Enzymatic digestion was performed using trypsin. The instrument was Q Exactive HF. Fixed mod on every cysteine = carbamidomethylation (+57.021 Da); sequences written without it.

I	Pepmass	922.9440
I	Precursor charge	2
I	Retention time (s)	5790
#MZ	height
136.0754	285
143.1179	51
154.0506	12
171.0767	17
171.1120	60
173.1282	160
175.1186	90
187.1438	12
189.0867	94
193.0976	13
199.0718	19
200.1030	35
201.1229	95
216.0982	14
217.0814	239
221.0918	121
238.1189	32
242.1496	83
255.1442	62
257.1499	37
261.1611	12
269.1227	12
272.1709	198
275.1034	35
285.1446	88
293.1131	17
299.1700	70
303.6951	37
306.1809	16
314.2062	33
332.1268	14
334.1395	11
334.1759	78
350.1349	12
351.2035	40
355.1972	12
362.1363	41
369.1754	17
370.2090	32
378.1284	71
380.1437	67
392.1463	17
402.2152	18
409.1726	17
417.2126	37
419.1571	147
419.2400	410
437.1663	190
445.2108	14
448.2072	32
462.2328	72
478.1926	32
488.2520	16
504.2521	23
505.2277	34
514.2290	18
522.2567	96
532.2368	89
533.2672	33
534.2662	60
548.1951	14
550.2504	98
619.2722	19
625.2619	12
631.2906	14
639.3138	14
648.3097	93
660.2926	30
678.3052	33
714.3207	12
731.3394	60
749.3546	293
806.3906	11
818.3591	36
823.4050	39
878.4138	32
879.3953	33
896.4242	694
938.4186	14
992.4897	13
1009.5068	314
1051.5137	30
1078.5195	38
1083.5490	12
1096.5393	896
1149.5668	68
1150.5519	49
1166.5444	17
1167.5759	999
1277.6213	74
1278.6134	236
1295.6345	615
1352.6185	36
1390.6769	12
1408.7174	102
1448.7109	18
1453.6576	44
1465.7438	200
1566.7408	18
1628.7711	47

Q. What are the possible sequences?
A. SEYGLQASIFTNDFPR, 0.99

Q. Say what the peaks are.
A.
| m/z | ion |
|---|---|
| 1167.58 | y10 |
| 896.42 | y7 |
| 1295.63 | y11 |
| 419.24 | y3 |
| 1009.51 | y8 |
| 136.08 | immonium Y |
| 217.08 | b2 |
| 1278.61 | y11-17 |
| 1465.74 | y13 |
| 272.17 | y2 |
| 437.17 | b4 |
| 173.13 | internal SI-28 |
| 419.16 | b4-18 |
| 221.09 | internal YG |
| 1408.72 | y12 |
| 550.25 | b5 |
| 522.26 | a5 |
| 201.12 | internal SI |
| 189.09 | a2 |
| 648.31 | y5 |
| 175.12 | y1 |
| 532.24 | b5-18 |
| 242.15 | internal LQ |
| 334.18 | internal YGL |
| 1277.62 | y11-18 |
| 462.23 | internal YGLQ |
| 299.17 | internal GLQ |
| 1149.57 | y10-18 |
| 380.14 | b3 |
| 255.14 | y2-17 |
| 171.11 | internal GL |
| 731.34 | b7-18 |
| 534.27 | y4 |
| 143.12 | internal GL-28 |
| 1150.55 | y10-17 |
| 362.14 | b3-18 |
| 1078.52 | b10-18 |
| 818.36 | b8-18 |
| 200.10 | internal QA |
| 275.10 | internal EY-18 |
| 678.31 | b6 |
| 879.40 | y7-17 |
| 370.21 | internal GLQA |
| 878.41 | y7-18 |
| 478.19 | internal FTND |
| 660.29 | b6-18 |
| 199.07 | b2-18 |
| 1448.71 | y13-17 |
| 402.22 | y3-17 |
| 293.11 | internal EY |
| 409.17 | a4 |
| 639.31 | y11-18(2+) |
| 216.10 | internal TN |
| 992.49 | y8-17 |
| 193.10 | internal YG-28 |
| 350.13 | internal EYG |
| 261.16 | internal IF |
| 806.39 | y14-17(2+) |